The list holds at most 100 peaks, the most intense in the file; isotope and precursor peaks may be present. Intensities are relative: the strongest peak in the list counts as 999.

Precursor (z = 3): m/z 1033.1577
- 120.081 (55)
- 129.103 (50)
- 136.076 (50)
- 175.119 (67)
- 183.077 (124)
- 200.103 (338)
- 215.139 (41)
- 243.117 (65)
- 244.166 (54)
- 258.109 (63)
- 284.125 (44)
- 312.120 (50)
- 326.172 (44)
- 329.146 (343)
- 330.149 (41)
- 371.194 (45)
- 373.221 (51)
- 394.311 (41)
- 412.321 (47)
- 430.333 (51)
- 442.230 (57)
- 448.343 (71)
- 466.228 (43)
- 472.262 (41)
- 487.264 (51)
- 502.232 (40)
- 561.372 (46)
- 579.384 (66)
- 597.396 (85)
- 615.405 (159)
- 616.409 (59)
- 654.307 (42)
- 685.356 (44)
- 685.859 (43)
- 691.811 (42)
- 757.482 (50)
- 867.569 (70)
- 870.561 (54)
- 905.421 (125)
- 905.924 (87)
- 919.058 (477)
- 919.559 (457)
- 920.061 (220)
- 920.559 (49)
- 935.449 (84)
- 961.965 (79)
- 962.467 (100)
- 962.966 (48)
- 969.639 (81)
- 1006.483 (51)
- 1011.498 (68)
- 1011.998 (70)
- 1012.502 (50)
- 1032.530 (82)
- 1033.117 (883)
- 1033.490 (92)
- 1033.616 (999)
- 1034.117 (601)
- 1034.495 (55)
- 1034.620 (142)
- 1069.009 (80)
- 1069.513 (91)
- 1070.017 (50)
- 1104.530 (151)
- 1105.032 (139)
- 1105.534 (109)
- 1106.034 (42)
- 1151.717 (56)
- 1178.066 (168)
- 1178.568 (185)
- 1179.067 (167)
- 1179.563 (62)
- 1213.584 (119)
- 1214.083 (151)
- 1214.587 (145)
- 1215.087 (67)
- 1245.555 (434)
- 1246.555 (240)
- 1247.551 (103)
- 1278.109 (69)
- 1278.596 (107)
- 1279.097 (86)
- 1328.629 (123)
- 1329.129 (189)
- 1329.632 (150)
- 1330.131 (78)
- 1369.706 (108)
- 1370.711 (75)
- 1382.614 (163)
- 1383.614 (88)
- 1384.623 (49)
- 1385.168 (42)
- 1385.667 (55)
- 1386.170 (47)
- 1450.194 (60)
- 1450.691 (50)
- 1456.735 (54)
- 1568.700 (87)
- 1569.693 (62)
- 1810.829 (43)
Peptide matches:
1) AQELTEAFADVIGALWHPDSC(cam)EAVNPTR | firm
Modifications: carbamidomethylation on C21
Formula: C135H205N37O45S
Calculated mass: 3096.4611 Da
Explained intensity: 48%
Cleavages seen: 17 of 27
From protein: Ubiquitin carboxyl-terminal hydrolase 21 (USP21, Q9UK80)
Measured neutral mass: 3096.451 Da
Residues the ladder does not order: A1-Q2, G13-L15, P18-V24, P26-T27
Matched peaks:
- 120.081: imm. F
- 175.119: y1
- 183.077: b2-NH3
- 200.103: b2
- 215.139: internal LT
- 258.109: internal QE
- 312.120: b3-NH3
- 329.146: b3
- 330.149: b3 M+1
- 371.194: internal QEL
- 373.221: y3
- 442.230: b4
- 487.264: y4
- 654.307: b6-H2O
- 691.811: y12++
- 905.421: y16++
- 905.924: y16++ M+1
- 961.965: y17++
- 962.467: y17++ M+1
- 962.966: y17++ M+2
- 1011.498: y18++
- 1011.998: y18++ M+1
- 1012.502: y18++ M+2
- 1069.009: y19++
- 1069.513: y19++ M+1
- 1070.017: y19++ M+2
- 1104.530: y20++
- 1105.032: y20++ M+1
- 1105.534: y20++ M+2
- 1106.034: y20++ M+3
- 1178.066: y21++
- 1178.568: y21++ M+1
- 1179.067: y21++ M+2
- 1179.563: y21++ M+3
- 1213.584: y22++
- 1214.083: y22++ M+1
- 1214.587: y22++ M+2
- 1215.087: y22++ M+3
- 1245.555: y11
- 1246.555: y11 M+1
- 1247.551: y11 M+2
- 1278.109: y23++
- 1328.629: y24++
- 1329.129: y24++ M+1
- 1329.632: y24++ M+2
- 1330.131: y24++ M+3
- 1382.614: y12
- 1383.614: y12 M+1
- 1384.623: y12 M+2
- 1385.168: y25++
- 1385.667: y25++ M+1
- 1386.170: y25++ M+2
- 1568.700: y13
- 1569.693: y13 M+1

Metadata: The sample was sourced from Homo sapiens. Sample conditions: material: bladder tissue; method: LC-MS/MS, Q Exactive HF. Protein digestion was performed with trypsin. Fragmented using HCD.